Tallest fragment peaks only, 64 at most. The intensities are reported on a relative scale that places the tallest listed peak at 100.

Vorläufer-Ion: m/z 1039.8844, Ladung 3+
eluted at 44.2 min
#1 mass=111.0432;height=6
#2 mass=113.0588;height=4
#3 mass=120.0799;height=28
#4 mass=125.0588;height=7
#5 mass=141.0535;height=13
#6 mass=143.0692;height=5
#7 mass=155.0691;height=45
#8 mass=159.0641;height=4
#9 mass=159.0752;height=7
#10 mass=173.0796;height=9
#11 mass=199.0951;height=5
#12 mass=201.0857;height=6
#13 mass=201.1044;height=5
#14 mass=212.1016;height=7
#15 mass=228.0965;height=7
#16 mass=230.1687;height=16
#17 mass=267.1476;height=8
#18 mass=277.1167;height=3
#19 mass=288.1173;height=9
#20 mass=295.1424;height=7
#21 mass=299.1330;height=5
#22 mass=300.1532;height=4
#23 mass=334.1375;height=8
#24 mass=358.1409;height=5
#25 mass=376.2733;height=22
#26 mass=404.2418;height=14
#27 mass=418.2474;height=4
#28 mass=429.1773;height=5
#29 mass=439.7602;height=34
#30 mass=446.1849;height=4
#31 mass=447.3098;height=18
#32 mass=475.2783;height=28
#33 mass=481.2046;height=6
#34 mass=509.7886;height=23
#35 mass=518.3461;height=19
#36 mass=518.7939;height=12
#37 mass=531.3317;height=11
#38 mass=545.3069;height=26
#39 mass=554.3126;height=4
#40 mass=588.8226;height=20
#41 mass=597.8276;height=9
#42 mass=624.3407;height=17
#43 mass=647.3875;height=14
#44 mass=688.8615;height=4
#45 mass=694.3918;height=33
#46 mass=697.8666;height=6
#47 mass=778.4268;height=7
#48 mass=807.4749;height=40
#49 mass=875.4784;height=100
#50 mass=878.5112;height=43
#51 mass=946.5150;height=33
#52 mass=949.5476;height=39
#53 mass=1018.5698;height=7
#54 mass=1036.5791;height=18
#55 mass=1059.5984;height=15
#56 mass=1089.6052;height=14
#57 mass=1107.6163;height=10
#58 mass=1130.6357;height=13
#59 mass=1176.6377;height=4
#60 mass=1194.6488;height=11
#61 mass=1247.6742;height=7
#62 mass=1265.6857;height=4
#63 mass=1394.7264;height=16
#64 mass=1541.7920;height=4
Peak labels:
376.2733: y1
447.3098: y2
518.3461: y3
647.3875: y4
778.4268: y5
875.4784: y6
946.5150: y7
1059.5984: y8
1130.6357: y9
418.2474: b2
531.3317: b3
694.3918: b4
807.4749: b5
878.5112: b6
949.5476: b7
1036.5791: b8
1107.6163: b9
1194.6488: b10
1265.6857: b11
1394.7264: b12
1541.7920: b13
1018.5698: b8-H2O
1089.6052: b9-H2O
1176.6377: b10-H2O
1247.6742: b11-H2O
159.0752: int AS
201.0857: int AE
267.1476: int FF-CO
277.1167: int EF
288.1173: int SAE
295.1424: int FF
300.1532: int ADI
334.1375: int FAD
358.1409: int PME
429.1773: int APME
481.2046: int FFAD
120.0799: immonium F
230.1687: intact tag
Match: [TMT6plex]-TSLYLAASASAEFFADIALAPMEAAK[TMT6plex]
Estimated confidence: 0.99
Chemical formula: C137[13C]8H227N29[15N]2O42S; Monoisotopic mass: 3116.6510 Da; Share of listed intensity explained: 66%; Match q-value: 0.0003; Order not fixed by the main ion series: T1-S2, F14-I17

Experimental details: Proteolytic enzyme: trypsin. Acquired with HCD fragmentation.